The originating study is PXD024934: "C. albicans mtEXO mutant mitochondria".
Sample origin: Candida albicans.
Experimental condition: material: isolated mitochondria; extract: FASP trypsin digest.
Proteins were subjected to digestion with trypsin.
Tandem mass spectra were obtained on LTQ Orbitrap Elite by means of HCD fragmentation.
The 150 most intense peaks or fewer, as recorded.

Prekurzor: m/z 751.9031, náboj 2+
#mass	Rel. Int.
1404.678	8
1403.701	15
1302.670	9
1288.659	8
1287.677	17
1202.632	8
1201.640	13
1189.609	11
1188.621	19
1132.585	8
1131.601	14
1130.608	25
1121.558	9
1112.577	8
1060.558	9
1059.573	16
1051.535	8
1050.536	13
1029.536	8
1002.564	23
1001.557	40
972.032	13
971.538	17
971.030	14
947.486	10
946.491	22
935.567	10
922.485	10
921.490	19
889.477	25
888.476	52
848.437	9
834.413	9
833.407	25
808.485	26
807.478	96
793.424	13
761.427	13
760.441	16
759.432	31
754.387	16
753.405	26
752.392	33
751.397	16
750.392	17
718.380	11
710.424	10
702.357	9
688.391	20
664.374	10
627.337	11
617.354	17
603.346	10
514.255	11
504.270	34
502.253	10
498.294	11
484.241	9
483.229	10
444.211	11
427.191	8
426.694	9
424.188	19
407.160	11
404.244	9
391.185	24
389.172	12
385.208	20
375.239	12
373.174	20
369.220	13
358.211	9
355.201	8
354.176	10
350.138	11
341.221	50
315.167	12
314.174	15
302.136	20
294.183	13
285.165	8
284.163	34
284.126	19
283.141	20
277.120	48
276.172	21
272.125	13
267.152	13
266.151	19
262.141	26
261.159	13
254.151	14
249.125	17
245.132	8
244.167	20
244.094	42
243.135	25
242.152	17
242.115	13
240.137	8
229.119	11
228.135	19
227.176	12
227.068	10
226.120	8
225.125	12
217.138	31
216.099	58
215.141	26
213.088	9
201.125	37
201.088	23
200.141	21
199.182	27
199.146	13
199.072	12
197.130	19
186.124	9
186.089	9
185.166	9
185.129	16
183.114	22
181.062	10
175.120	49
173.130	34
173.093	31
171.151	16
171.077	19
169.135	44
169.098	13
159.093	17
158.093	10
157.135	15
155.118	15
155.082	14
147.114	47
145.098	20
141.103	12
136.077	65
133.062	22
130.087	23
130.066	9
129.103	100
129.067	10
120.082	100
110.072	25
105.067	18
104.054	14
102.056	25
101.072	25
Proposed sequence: LSTAEIEAALIEDK
Assignment confidence: 99%
Molecular formula: C65H111N15O25 | Precursor mass error: +2.7 ppm | Intensity explained: 28% | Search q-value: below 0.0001 | Protein match: Acetyl-coenzyme A synthetase 2 (ACS2, Q8NJN3) | Residues: 544-557 | Neutral mass: 1501.792 Da | Residues the ladder does not order: L1-S2
Annotated peaks: [(147.114, "y1"), (262.141, "y2"), (391.185, "y3"), (504.270, "y4"), (617.354, "y5"), (688.391, "y6"), (759.432, "y7"), (888.476, "y8"), (1001.557, "y9"), (1130.608, "y10"), (1201.640, "y11"), (201.125, "b2"), (502.253, "b5"), (129.103, "y1-H2O"), (130.087, "y1-NH3"), (373.174, "y3-H2O"), (183.114, "b2-H2O"), (284.163, "b3-H2O"), (355.201, "b4-H2O"), (484.241, "b5-H2O"), (173.130, "a2"), (272.125, "int EAA"), (284.126, "int TAE-H2O"), (302.136, "int TAE"), (314.174, "int AEI"), (385.208, "int IEAA"), (389.172, "int STAE"), (102.056, "imm(E)"), (285.165, "b3-H2O+i"), (760.441, "y7+i"), (889.477, "y8+i"), (1002.564, "y9+i"), (1131.601, "y10+i")]